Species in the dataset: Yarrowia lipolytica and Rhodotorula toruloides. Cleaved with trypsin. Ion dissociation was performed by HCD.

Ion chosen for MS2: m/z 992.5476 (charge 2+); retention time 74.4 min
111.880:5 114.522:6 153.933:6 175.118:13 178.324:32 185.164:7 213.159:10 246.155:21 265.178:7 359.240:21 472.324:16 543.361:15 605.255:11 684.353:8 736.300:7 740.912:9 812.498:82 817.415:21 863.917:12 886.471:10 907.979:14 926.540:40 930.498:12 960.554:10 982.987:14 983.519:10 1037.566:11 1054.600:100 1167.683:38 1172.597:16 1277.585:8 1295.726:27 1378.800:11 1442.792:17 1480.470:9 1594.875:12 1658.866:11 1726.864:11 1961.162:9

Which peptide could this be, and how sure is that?
VLLSEM[Oxidation]QIQNPTAALIAR
Estimated probability: 0.99

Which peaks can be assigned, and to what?
y10	1054.600
y8	812.498
y9	926.540
y11	1167.683
y2	246.155
y3	359.240
b7	817.415
y4	472.324
b10	1172.597
y5	543.361
y1	175.118
b8	930.498
y10-17	1037.566
y16(2+)	886.471
prec-64(2+)	960.554
b2	213.159
a2	185.164